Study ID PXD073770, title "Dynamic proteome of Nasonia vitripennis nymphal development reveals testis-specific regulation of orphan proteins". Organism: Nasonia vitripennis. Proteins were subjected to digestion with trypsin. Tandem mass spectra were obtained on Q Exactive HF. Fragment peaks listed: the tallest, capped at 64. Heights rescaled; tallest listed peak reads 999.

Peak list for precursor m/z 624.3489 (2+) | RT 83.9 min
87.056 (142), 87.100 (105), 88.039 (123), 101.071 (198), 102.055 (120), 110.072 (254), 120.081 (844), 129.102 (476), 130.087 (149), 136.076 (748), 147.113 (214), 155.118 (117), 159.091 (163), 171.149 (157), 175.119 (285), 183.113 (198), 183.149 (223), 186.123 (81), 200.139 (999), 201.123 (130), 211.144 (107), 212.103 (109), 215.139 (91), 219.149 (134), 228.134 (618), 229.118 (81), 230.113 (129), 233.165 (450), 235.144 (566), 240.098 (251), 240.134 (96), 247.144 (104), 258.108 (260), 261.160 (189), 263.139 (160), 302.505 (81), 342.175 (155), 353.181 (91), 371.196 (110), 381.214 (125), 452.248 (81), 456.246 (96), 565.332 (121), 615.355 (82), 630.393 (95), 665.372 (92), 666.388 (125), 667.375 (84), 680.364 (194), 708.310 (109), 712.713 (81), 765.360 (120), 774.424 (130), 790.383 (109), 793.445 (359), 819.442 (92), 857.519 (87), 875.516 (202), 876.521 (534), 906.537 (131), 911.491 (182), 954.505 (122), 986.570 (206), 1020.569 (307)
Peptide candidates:
* NLNILDLASFK, probability 90%
Mods: none; Molecular formula: C57H94N14O17; Monoisotopic mass: 1246.6921 Da; Precursor error: -7.1 ppm; Intensity explained: 40%; Cleavages seen: 8 of 10; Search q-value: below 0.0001; Protein: tRNA (adenine(58)-N(1))-methyltransferase catalytic subunit TRMT61A (100115675, A0A7M7M7N7); Location: 254-264; Neutral mass: 1246.683 Da
Ion assignments:
147.113	y1
381.214	y3
452.248	y4
565.332	y5
680.364	y6
793.445	y7
906.537	y8
1020.569	y9
228.134	b2
342.175	b3
129.102	y1-H2O
130.087	y1-NH3
665.372	b6-H2O
87.056	a1
200.139	a2
615.355	precursor-H2O++
456.246	int. NILD
88.039	immonium D
120.081	immonium F